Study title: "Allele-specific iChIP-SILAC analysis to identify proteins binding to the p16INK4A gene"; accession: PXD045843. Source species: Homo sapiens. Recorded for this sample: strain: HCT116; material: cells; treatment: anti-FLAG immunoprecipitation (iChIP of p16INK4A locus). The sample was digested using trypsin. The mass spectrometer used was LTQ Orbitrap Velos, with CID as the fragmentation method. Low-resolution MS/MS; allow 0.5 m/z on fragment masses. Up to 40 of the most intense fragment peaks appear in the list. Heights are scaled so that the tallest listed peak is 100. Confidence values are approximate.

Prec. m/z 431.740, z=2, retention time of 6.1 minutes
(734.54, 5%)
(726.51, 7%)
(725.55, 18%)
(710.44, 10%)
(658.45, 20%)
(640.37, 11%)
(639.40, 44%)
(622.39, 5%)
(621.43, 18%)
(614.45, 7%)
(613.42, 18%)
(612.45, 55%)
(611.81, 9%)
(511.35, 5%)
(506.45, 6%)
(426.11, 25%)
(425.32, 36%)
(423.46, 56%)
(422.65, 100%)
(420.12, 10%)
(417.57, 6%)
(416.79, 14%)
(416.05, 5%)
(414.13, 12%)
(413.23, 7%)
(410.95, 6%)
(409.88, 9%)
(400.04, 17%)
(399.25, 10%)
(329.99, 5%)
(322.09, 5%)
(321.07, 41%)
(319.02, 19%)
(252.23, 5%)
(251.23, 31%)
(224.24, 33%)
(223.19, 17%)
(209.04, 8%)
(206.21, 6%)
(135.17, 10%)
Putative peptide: HLTASEAK[Label:13C(6)]
Posterior probability: 99%
Calculated monoisotopic mass: 861.4652 Da; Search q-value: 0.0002; Protein: Flap endonuclease 1 (FEN1, P39748); Residues: 193-200; Organism: Homo sapiens; Observed mass: 861.465 Da; Order not fixed by the main ion series: A4-E6
Assignments: 224.24 is y2, 511.35 is y5, 612.45 is y6, 725.55 is y7, 251.23 is b2, 639.40 is b6, 710.44 is b7, 135.17 is y1-H2O, 206.21 is y2-H2O, 621.43 is b6-H2O, 223.19 is a2, 422.65 is parent-H2O^2, 613.42 is y6 13C, 640.37 is b6 13C, 726.51 is y7 13C